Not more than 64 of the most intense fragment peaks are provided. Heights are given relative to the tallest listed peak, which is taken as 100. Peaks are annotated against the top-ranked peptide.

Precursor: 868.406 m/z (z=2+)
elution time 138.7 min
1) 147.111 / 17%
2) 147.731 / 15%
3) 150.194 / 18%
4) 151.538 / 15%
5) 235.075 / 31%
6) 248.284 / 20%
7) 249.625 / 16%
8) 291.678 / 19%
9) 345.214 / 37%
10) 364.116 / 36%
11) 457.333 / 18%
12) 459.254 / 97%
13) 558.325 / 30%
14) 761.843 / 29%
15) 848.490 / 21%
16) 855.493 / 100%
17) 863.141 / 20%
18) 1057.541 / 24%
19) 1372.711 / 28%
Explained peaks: 147.111 [y1], 345.214 [y3], 459.254 [y4], 558.325 [y5], 855.493 [y8], 1057.541 [y10], 1372.711 [y13], 235.075 [b2], 364.116 [b3]
Possible identities:
* M[Oxidation]SESLDSDPTVVNPTK (confidence 99%)
Modifications: oxidation on M1; Explained intensity: 68%; Bonds covered: 8 of 15; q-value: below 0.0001; Protein match: Ras-related protein Rab-3 (TRIADDRAFT_29154, B3S4Y9); Residues: 190-205; Neutral mass: 1734.797 Da

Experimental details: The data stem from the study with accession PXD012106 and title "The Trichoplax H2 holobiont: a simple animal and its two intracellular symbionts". Sample origin: Trichoplax sp. H2. Metaproteomics of whole Trichoplax H2 animals hosting two intracellular bacterial symbionts. Pooled samples of 10 or 30 individuals were analysed to characterise symbiont physiology. No experimental contrast between conditions is designed. Experimental condition: material: whole animals. The protease used was trypsin. Fragment spectra were generated by HCD and measured on Q Exactive.